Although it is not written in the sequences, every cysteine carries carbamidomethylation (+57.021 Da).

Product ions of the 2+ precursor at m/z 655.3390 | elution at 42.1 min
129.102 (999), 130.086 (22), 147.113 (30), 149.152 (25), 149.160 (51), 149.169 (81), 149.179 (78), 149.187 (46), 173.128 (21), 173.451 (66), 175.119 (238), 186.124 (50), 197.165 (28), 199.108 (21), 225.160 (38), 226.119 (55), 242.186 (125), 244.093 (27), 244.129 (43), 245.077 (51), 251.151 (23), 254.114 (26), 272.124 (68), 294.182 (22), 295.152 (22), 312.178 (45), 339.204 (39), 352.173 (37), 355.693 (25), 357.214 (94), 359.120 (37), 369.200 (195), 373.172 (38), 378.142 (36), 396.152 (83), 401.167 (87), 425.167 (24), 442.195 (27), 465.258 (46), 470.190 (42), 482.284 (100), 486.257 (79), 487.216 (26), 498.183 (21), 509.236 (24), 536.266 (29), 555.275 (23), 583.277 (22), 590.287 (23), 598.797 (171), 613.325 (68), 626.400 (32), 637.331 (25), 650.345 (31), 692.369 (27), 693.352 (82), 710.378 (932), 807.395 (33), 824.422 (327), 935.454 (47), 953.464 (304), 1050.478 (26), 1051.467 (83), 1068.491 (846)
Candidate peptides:
1. LKDENPMLGHR | 99%
Modifications: none; Mass error: +2.0 ppm; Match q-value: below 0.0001; Protein: Pyruvate, phosphate dikinase (ppdK, D5RDT8); Position in protein: 632-642; Taxon: Fusobacterium nucleatum; Neutral mass: 1308.663 Da; Order not fixed by the main ion series: none
Explained peaks:
m/z 175.12: y1
m/z 225.16: b2-NH3
m/z 242.19: b2
m/z 244.09: int EN
m/z 244.13: int KD
m/z 245.08: int DE
m/z 295.15: y2-NH3
m/z 312.18: y2
m/z 339.20: b3-H2O
m/z 352.17: y3-NH3
m/z 355.69: y6++
m/z 357.21: b3
m/z 359.12: int DEN
m/z 369.20: y3
m/z 373.17: int KDE
m/z 465.26: y4-NH3
m/z 482.28: y4
m/z 486.26: b4
m/z 487.22: int KDEN
m/z 536.27: int PMLGH
m/z 583.28: b5-NH3
m/z 590.29: y10-NH3++
m/z 598.80: y10++
m/z 613.33: y5
m/z 693.35: y6-NH3
m/z 710.38: y6
m/z 807.40: y7-NH3
m/z 824.42: y7
m/z 935.45: y8-H2O
m/z 953.46: y8
m/z 1050.48: y9-H2O
m/z 1051.47: y9-NH3
m/z 1068.49: y9

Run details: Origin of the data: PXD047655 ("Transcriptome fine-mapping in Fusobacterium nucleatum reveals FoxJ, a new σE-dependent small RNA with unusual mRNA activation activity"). The sample analysed here came from Fusobacterium nucleatum subsp. nucleatum ATCC 23726. Conditions of this sample: strain: ATCC 23726; material: cells; genome: NZ_CP028109.1. Digestion of the proteins employed trypsin. Fragmentation: HCD; instrument: Orbitrap Fusion.